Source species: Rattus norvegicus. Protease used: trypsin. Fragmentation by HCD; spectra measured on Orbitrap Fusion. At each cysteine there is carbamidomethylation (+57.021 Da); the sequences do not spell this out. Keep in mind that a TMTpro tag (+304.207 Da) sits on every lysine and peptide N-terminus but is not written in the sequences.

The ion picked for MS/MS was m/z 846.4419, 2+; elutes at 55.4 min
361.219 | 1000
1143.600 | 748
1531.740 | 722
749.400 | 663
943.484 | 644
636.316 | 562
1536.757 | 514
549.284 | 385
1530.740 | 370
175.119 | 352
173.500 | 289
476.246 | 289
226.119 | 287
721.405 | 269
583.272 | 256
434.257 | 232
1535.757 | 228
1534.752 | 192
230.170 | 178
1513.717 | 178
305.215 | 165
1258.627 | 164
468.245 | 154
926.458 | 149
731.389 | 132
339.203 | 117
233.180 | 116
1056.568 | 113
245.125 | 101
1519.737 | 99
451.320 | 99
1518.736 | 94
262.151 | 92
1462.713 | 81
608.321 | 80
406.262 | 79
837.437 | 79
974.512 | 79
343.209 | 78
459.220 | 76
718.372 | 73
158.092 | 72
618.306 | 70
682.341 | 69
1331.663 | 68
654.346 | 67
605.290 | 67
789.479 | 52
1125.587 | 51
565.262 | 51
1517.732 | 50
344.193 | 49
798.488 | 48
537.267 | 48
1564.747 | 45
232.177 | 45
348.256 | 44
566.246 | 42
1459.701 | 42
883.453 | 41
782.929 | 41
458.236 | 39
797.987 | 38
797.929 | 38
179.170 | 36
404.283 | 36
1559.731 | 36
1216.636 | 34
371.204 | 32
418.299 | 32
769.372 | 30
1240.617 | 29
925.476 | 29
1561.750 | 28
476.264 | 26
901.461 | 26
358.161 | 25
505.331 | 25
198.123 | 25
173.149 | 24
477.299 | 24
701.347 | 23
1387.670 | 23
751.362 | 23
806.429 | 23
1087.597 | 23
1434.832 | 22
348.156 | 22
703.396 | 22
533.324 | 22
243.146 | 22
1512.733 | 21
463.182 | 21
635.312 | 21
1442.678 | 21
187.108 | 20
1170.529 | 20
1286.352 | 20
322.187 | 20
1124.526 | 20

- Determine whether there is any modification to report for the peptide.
  No, none to report.

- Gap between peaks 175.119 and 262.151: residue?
  The match is serine (S): gap 87.032, residue mass 87.032.

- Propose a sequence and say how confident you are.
  EDSIPQLEDVSR
Confidence: 0.99

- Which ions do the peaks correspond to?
  361.219 y3, 1143.600 y10, 749.400 b4, 943.484 y8, 636.316 b3, 549.284 b2, 175.119 y1, 476.246 y4, 226.119 internal PQ, 721.405 a4, 583.272 internal PQLED, 434.257 b1, 305.215 whole tag, 1258.627 y11, 468.245 internal PQLE, 926.458 y8-NH3, 731.389 b4-H2O, 339.203 internal IPQ, 1056.568 y9, 245.125 y2-NH3, 262.151 y2, 608.321 a3, 406.262 a1, 837.437 parent-H2O 2+, 974.512 b6, 343.209 y3-H2O, 459.220 y4-NH3, 718.372 y6, 158.092 y1-NH3, 618.306 b3-H2O, 682.341 internal PQLEDV, 1331.663 b9, 605.290 y5, 1125.587 y10-H2O, 344.193 y3-NH3, 458.236 y4-H2O, 1216.636 b8, 1240.617 y11-H2O, 925.476 y8-H2O, 358.161 internal LED, 198.123 internal PQ-CO, 701.347 y6-NH3, 1087.597 b7, 187.108 internal VS

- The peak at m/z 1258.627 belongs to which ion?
  The peak at m/z 1258.627 belongs to y11, i.e. the last 11 residues (DSIPQLEDVSR), charge 1+.

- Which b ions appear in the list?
  b1, b2, b3, b4, b6, b7, b8 and b9.

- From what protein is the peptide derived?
  Tyrosine 3-monooxygenase (Th, P04177), residues 267 to 278.

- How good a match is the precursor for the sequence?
  We calculate m/z 846.4422, so the error is -0.3 ppm.